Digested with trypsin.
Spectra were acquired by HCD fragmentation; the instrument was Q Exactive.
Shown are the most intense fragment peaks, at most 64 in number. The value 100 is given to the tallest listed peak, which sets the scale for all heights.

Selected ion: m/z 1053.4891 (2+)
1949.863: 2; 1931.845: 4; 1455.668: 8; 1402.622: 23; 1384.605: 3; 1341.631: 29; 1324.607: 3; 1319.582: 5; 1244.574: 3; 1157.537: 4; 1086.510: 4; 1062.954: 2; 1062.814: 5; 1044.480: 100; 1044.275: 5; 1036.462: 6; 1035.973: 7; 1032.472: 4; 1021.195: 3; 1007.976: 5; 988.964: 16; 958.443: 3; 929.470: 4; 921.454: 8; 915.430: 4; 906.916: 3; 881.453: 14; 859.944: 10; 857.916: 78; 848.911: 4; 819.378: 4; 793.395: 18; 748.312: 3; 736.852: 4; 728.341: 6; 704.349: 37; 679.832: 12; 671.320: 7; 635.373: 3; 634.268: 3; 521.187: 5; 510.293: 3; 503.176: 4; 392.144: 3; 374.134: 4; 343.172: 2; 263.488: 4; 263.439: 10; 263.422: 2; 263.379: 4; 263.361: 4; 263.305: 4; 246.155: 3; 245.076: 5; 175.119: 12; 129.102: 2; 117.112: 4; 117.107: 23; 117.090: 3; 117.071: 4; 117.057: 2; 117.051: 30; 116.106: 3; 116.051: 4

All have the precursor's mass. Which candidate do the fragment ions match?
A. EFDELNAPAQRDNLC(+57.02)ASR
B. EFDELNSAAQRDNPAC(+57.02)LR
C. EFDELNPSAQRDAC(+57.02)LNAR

C. Ion types: b and y; matched: 12 for A, 12 for B and 16 for C.

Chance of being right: 0.98
Peak identities: 175.119 is y1; 246.155 is y2; 704.349 is y6; 819.378 is y7; 679.832 is y12(2+); 736.852 is y13(2+); 793.395 is y14(2+); 857.916 is y15(2+); 915.430 is y16(2+); 988.964 is y17(2+); 392.144 is b3; 521.187 is b4; 634.268 is b5; 748.312 is b6; 1402.622 is b12; 1931.845 is b17; 343.172 is y3-17; 958.443 is y8-17; 1086.510 is y9-17; 1157.537 is y10-17; 1244.574 is y11-17; 1341.631 is y12-17; 671.320 is y12-17(2+); 848.911 is y15-18(2+); 906.916 is y16-17(2+); 374.134 is b3-18; 503.176 is b4-18; 1384.605 is b12-18; 1044.480 is p-18(2+); 245.076 is int DE